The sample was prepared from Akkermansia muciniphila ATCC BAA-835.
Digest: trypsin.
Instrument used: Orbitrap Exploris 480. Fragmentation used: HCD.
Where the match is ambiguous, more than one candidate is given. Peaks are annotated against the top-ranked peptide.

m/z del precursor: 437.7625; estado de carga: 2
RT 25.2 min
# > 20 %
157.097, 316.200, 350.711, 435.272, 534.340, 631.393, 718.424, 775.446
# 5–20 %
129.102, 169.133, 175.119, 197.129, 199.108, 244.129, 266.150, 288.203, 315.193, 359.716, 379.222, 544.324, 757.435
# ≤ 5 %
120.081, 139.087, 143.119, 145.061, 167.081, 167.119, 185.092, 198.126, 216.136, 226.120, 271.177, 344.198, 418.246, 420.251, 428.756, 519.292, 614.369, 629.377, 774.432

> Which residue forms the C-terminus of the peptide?
Arginine (R)

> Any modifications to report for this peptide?
No modifications to list.

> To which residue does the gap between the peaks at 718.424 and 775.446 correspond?
They sit 57.022 apart, and that matches glycine (G) (residue mass 57.021).

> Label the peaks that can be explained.
- 775.45: y_7+
- 631.39: y_5+
- 316.20: y_5++
- 435.27: y_3+
- 534.34: y_4+
- 157.10: b_2+
- 350.71: y_6-H2O++
- 718.42: y_6+
- 175.12: y_1+
- 379.22: y_7-H2O++
- 169.13: internal-PV-CO
- 129.10: a_2+
- 244.13: b_3+
- 359.72: y_6++
- 197.13: internal-PV
- 757.44: y_7-H2O+
- 288.20: y_2+
- 167.08: internal-SP-H2O
- 145.06: internal-GS
- 185.09: internal-SP
- 120.08: immonium F
- 139.09: b_2-H2O+
- 428.76: p-H2O++
- 344.20: internal-PVF
- 418.25: y_3-NH3+
- 614.37: y_5-NH3+
- 271.18: y_2-NH3+
- 226.12: b_3-H2O+
- 216.14: a_3+

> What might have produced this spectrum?
  VGSPVFLR 0.99

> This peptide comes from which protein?
L,D-TPase catalytic domain-containing protein (Amuc_0582, B2UPE2), residues 56 to 63.

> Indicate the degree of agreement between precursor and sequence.
The calculated value is m/z 437.7609, and the resulting error is +3.7 ppm.